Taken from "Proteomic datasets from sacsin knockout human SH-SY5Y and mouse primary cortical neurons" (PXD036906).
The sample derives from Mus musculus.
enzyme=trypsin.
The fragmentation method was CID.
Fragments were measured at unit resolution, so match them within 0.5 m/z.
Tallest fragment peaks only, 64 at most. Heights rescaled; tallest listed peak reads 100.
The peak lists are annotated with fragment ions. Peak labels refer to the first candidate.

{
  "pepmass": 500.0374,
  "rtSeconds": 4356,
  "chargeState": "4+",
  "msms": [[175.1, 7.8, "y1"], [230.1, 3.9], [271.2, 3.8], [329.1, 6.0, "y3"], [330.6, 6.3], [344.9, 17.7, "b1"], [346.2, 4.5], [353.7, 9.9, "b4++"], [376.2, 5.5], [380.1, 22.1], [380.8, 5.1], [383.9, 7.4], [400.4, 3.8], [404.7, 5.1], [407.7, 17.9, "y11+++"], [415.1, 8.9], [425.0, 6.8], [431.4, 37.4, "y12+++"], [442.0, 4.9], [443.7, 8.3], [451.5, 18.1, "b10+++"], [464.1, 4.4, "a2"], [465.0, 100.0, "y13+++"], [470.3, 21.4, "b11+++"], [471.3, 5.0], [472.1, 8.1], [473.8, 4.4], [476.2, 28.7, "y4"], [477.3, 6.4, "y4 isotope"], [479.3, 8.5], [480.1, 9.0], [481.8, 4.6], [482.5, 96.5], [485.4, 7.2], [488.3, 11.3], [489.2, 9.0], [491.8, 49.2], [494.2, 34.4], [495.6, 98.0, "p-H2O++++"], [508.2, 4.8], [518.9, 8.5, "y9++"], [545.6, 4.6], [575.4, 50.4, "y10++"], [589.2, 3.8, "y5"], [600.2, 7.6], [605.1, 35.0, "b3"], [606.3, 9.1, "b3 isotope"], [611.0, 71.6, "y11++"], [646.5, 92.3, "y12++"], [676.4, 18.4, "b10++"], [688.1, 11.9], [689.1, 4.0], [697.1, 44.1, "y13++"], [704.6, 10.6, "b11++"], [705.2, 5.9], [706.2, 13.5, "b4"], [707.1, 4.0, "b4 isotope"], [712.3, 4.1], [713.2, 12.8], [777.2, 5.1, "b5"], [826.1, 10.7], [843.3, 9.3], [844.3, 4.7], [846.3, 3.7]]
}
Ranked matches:
  (+229.16)-N(+0.98)FLTAAIRPHGIFGPR, 98%
PTMs: a TMT 6/10/11-plex tag on the N-terminus and deamidation on N1
Chemical formula: C90[13C]4H146N25[15N]O22
Theoretical neutral mass: 1996.1210 Da
Protein match: Sterol-4-alpha-carboxylate 3-dehydrogenase, decarboxylating (Nsdhl, Q9R1J0)
Residues: 181-196
Taxon: Mus musculus